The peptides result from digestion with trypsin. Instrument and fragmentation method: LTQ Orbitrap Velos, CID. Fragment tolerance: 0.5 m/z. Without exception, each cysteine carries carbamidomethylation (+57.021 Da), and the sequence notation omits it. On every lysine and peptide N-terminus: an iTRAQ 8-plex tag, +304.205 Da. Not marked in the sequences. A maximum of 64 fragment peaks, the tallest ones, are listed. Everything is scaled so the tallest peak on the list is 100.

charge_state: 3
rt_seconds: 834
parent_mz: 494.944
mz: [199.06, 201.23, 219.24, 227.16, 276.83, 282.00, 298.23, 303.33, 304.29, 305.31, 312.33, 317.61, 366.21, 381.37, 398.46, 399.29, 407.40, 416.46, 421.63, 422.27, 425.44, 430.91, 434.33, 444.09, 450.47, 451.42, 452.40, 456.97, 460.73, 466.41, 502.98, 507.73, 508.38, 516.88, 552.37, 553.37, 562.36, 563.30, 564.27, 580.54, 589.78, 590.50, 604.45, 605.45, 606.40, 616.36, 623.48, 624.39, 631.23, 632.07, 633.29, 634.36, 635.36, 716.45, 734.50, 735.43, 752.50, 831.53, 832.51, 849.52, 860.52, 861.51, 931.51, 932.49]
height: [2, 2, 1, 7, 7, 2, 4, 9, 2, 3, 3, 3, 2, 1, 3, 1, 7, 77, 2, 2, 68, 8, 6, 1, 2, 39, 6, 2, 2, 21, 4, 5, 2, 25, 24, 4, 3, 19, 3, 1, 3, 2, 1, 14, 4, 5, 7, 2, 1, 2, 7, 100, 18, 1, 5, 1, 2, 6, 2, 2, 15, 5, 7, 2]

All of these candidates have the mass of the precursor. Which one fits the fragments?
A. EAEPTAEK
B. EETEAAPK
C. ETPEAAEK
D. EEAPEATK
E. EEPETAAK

Choose D, EEAPEATK.

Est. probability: 99%
Ion assignments: y1 at 451.42 | y2 at 552.37 | y2++ at 276.83 | y3 at 623.48 | y3++ at 312.33 | y4 at 752.50 | y5 at 849.52 | y5++ at 425.44 | y6++ at 460.73 | b2 at 563.30 | b3 at 634.36 | b4++ at 366.21 | b5 at 860.52 | b5++ at 430.91 | b6 at 931.51 | b6++ at 466.41 | y3-H2O at 605.45 | y4-H2O at 734.50 | y5-H2O at 831.53 | y5-H2O++ at 416.46 | b3-H2O at 616.36 | y1 isotope at 452.40 | y2 isotope at 553.37 | b2 isotope at 564.27 | y3 isotope at 624.39 | b3 isotope at 635.36 | y4-H2O isotope at 735.43 | y5-H2O isotope at 832.51 | b5 isotope at 861.51 | b6 isotope at 932.49